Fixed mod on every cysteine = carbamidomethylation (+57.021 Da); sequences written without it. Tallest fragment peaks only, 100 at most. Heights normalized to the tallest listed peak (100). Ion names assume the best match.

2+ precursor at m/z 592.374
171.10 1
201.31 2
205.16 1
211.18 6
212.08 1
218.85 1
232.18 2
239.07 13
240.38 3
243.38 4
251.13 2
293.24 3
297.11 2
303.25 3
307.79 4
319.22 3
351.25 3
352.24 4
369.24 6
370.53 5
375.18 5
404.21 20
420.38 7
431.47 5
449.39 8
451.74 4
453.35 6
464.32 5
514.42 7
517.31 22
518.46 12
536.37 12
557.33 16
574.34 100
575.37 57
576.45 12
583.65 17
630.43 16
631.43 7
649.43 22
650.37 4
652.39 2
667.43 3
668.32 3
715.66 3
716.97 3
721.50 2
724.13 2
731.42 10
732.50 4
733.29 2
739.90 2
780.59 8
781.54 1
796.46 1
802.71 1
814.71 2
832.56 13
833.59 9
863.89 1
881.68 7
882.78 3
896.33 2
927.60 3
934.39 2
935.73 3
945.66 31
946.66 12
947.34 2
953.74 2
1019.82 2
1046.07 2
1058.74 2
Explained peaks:
232.18 y2 +GR
303.25 y3 +A
404.21 y4 +T
517.31 y5 +I
630.43 y6 +L
731.42 y7 +T
832.56 y8 +T
945.66 y9 +I
239.07 b2 +(+26.02)-VL
352.24 b3 +I
453.35 b4 +T
667.43 b6 +TL
780.59 b7 +I
881.68 b8 +T
927.60 y9-H2O
536.37 b5-H2O
649.43 b6-H2O
211.18 a2
583.65 p-H2O++
631.43 y6 isotope
650.37 b6-H2O isotope
732.50 y7 isotope
781.54 b7 isotope
833.59 y8 isotope
882.78 b8 isotope
946.66 y9 isotope
Likeliest peptide: (+26.02)-VLITTLITAGR 85%
Modifications: an acetaldehyde adduct on the N-terminus
Calculated mass: 1182.7336 Da
Bonds covered: 8 of 10
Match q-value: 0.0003
From protein: Helicase MOV-10 (MOV10, Q9HCE1)
Organism: Homo sapiens
Measured neutral mass: 1182.733 Da

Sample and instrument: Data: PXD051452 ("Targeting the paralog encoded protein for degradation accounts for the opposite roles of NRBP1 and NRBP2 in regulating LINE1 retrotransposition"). Material from Homo sapiens was analysed. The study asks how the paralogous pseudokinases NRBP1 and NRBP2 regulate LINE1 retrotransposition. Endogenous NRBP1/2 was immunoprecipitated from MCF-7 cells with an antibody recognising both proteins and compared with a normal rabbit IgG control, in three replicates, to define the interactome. Conditions of this sample: strain: MCF-7; material: cells; extract: immunoprecipitate, in-gel trypsin digest. The digestion used trypsin. The fragment scans are low resolution (about ±0.5 m/z).